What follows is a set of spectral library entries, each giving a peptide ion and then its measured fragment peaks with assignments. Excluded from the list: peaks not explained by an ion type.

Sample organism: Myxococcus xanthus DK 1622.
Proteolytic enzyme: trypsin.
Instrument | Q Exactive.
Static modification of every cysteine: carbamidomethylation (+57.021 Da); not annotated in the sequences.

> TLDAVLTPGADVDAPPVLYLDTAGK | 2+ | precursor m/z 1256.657
187.072 5 internal DA
187.144 7 a2
204.134 3 y2
215.139 14 b2
286.140 16 internal DAV
294.181 3 internal PPV
300.154 5 internal LDA
314.207 3 internal VLT
330.167 21 b3
341.147 11 internal PGAD
373.207 5 a4
376.217 5 y4
383.194 11 b4-18
385.245 5 internal AVLT
399.224 14 internal LDAV
401.203 35 b4
407.265 7 internal PPVL
440.216 7 internal PGADV
472.278 11 a5
482.262 35 b5-18
491.244 8 y5
500.272 29 b5
570.325 3 internal PPVLY
595.345 16 b6-18
604.334 8 y6
613.355 11 b6
683.409 5 internal PPVLYL
696.394 16 b7-18
714.401 10 b7
767.395 13 y7
880.477 12 y8
899.967 11 y18^2
1076.604 6 y10
1173.653 64 y11
1244.691 33 y12
1359.706 14 y13
1458.783 9 y14
1573.813 12 y15
1644.866 4 y16
1701.875 10 y17
1780.906 7 y18-18
1798.927 100 y18
1899.991 12 y19
2013.061 9 y20
Est. probability: 90%

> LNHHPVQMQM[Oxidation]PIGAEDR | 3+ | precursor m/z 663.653
158.092 2 y1-17
175.119 30 y1
183.150 13 internal PI-28
211.144 2 internal PI
228.135 2 b2
247.131 2 internal HH-28
260.106 4 internal QM
275.126 4 internal HH
276.102 2 internal QM[Oxidation]
290.146 12 y2
325.188 4 internal PVQ
365.195 10 b3
379.196 9 y7^2
413.720 15 b7^2
474.259 11 a4
479.238 10 b8^2
485.227 5 b4-17
487.233 2 internal VQMQ
490.230 2 y4
502.253 23 b4
534.748 2 b9-17^2
543.270 21 b9^2
547.247 39 y5
608.273 4 b10-17^2
616.786 6 b10^2
617.289 6 b10^2 13C
660.329 13 y6
698.375 10 b6
739.370 5 y7-18
740.359 4 y7-17
757.383 100 y7
826.434 9 b7
840.421 9 y8-64
904.416 6 y8
957.468 9 b8
1085.535 4 b9
1099.519 2 y10-64
Est. probability: 99%

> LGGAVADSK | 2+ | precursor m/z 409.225
60.045 2 S immonium
72.082 10 V immonium
84.082 9 K-17 immonium
86.097 100 L/I immonium
88.040 1 D immonium
101.072 3 internal GA-28
101.108 1 K immonium
129.066 1 internal GA
129.102 10 y1-18
130.086 4 y1-17
143.118 8 a2
147.113 6 y1
171.113 11 b2
186.088 2 internal GGA
216.135 2 y2-18
228.134 8 b3
234.145 14 y2
271.176 3 a4
285.156 3 internal GGAV
286.141 2 internal VAD
299.171 3 b4
349.172 5 y3
420.208 7 y4
519.277 5 y5
590.313 2 y6
647.336 9 y7
686.349 1 y8-18
704.357 19 y8
Est. probability: 99%

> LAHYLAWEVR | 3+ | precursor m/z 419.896
102.055 12 E immonium
110.072 47 H immonium
112.087 6 R-17 immonium
136.076 37 Y immonium
157.133 6 a2
158.091 11 y1-17
159.092 100 W immonium
175.119 63 y1
201.123 11 internal EV-28
209.104 18 internal AH
229.119 6 internal EV
257.160 11 y2-17
274.187 64 y2
286.644 25 y4-17^2
301.130 10 internal HY
322.187 31 b3
372.167 11 internal AHY
385.218 11 y3-18
403.230 62 y3
457.255 13 a4
485.251 23 b4
589.309 43 y4
598.334 13 b5
660.346 16 y5
936.488 7 y7
Est. probability: 99%